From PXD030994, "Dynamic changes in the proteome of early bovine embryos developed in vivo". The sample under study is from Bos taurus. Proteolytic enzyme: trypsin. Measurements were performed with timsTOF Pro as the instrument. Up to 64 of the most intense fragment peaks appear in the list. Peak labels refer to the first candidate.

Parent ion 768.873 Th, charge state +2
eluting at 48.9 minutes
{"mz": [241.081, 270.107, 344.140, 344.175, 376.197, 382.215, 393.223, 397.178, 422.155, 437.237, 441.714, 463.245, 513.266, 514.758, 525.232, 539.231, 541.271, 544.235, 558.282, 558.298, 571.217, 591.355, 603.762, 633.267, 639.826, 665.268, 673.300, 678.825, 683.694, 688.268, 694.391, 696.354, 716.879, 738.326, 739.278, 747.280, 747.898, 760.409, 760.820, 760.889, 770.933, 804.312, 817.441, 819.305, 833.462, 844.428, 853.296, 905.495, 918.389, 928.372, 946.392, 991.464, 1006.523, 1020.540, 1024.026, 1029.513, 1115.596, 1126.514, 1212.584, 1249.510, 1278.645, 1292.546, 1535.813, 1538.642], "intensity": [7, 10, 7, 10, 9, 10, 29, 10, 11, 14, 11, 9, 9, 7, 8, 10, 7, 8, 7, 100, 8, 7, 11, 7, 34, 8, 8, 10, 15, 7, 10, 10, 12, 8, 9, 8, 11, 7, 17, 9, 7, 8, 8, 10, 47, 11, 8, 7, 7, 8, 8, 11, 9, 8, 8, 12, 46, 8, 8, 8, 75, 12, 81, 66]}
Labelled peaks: b2-H2O (241.081), y3-NH3 (376.197), y3 (393.223), internal PNAN (397.178), b3 (422.155), y10 2+ (558.298), y5 (591.355), y11 2+ (639.826), y7 (833.462), a8 (918.389), b8-H2O (928.372), b8 (946.392), y10 (1115.596), b10-H2O (1126.514), y11 (1278.645)
Best candidate: EEYPNANQVVFAR
Match probability: 0.90
Mods: none
Theoretical neutral mass: 1535.7369 Da
Matched intensity: 41%
Cleavages seen: 5 of 12
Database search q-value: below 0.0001
Source protein: Endoplasmic reticulum resident protein 44 (ERP44, Q3T0L2)
Protein positions: 77-89
Organism: Bos taurus